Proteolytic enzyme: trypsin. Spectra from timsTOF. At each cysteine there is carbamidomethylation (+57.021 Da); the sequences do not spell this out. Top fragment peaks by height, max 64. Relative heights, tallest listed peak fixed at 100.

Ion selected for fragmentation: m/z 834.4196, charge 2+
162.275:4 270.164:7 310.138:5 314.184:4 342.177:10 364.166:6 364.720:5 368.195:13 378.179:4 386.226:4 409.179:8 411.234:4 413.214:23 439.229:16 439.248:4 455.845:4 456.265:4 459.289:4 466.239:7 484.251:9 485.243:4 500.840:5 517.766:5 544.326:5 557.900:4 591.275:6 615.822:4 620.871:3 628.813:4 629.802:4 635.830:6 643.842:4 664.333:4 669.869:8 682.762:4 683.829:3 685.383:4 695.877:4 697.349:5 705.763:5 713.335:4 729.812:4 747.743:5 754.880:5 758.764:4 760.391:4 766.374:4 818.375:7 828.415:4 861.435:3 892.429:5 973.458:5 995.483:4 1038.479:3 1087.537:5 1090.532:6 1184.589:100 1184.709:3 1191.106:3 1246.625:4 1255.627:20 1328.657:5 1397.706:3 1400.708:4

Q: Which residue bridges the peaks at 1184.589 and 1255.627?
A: Gap of 71.038 observed, consistent with residue mass 71.037 for alanine (A).

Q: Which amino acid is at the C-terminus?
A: K = lysine.

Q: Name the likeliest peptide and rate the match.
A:
1. GAAAAAAPPETSEHLFK (prob. 0.99)

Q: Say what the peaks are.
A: 544.33 = y4, 760.39 = y6, 861.44 = y7, 1087.54 = y9, 1184.59 = y10, 1255.63 = y11, 1397.71 = y13, 342.18 = b5, 413.21 = b6, 484.25 = b7, 995.48 = b12, 973.46 = y8-17, 466.24 = b7-18, 314.18 = a5

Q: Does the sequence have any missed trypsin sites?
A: Count: 0.

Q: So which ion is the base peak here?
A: Ion: y10. m/z: 1184.589. Corresponds to the last 10 residues (PPETSEHLFK), charge 1+.